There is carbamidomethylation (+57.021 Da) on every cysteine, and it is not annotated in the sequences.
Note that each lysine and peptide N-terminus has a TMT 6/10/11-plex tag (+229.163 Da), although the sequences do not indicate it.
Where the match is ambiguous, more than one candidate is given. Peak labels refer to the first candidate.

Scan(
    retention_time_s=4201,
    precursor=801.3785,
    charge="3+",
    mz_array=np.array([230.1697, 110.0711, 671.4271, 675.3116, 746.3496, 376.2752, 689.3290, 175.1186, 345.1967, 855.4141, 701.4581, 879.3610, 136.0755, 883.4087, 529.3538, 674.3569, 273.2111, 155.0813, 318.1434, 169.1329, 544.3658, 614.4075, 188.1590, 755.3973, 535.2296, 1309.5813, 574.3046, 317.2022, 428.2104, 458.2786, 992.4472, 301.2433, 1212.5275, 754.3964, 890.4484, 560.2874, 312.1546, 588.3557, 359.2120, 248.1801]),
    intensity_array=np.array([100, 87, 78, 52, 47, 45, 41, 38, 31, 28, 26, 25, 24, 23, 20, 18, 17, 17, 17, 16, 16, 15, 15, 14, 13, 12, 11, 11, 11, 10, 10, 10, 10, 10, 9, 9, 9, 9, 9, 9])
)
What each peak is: {"imm. H": 110.0711, "imm. Y": 136.0755, "y1": 175.1186, "whole tag": 230.1697, "b1": 317.2022, "int(PGY)": 318.1434, "y4": 535.2296, "b3": 574.3046, "b4": 689.3290, "b5": 746.3496, "a6": 855.4141, "y7": 879.3610, "b6": 883.4087, "y8": 992.4472, "y10": 1212.5275, "y11": 1309.5813}
Sequence: SQEDGHIPPGYISQEACER
Match confidence: 0.99
Calculated mass: 2401.1171 Da
Precursor error: -1.4 ppm
Matched intensity: 51%
Cleavages seen: 11 of 18
Source protein: TRIO and F-actin-binding protein (TRIOBP, Q9H2D6)
Residues: 2095-2113
Measured neutral mass: 2401.114 Da
Stretches of unproven order: Q2-E3, I7-P8, G10-Y11, S13-E15, A16-E18

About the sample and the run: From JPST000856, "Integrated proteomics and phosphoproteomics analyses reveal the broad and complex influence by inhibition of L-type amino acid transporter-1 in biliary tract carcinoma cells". The sample material stems from Homo sapiens. Recorded for this sample: strain: KKU-100; material: biliary tract cancer cells; extract: whole proteome. For digestion, trypsin was used. MS used: Q Exactive.